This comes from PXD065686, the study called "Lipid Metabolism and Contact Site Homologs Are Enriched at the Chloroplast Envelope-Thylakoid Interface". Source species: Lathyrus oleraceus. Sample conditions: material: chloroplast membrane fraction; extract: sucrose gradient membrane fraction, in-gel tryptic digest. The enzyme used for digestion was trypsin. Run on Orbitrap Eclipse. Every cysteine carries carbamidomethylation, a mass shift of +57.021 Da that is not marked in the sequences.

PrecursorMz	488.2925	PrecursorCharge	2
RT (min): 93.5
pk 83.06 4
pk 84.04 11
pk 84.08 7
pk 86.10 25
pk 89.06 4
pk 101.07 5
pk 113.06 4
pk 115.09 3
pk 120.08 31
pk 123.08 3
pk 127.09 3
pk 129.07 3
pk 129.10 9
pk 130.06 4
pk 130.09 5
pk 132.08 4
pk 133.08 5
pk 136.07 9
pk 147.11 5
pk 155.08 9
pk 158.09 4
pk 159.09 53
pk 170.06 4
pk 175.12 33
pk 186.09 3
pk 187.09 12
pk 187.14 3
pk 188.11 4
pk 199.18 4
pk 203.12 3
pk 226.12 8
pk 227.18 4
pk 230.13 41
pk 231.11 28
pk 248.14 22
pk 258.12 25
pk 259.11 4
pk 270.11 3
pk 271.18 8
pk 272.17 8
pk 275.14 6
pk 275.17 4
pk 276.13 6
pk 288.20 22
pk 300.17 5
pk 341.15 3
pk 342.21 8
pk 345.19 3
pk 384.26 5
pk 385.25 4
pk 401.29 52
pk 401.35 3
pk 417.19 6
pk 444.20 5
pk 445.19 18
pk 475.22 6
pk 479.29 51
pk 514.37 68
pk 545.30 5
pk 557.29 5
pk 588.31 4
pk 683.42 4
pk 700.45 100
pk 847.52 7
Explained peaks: 700.45: y5, 514.37: y4, 159.09: imm(W), 401.29: y3, 479.29: prec-H2O^2+, 175.12: y1, 120.08: imm(F), 86.10: imm(L/I), 258.12: b2-H2O, 248.14: a2, 288.20: y2, 445.19: b3-NH3, 84.04: imm(Q-NH3), 272.17: internal WL-CO, 342.21: y5-NH3^2+, 271.18: y2-NH3, 847.52: y6, 276.13: b2, 101.07: a1, 300.17: internal WL, 557.29: b4-H2O, 444.20: b3-H2O, 384.26: y3-NH3, 158.09: y1-NH3, 259.11: b2-NH3, 199.18: internal LL-CO, 227.18: internal LL, 683.42: y5-NH3
Suggested sequence: QFWLLLR
Estimated confidence: 0.99
Monoisotopic mass: 974.5702 Da
Precursor mass error: +0.3 ppm
Explained intensity: 72%
Source protein: ABC transporter G member 7 (KIW84_065945, A0A9D5A819)
Location: 485-491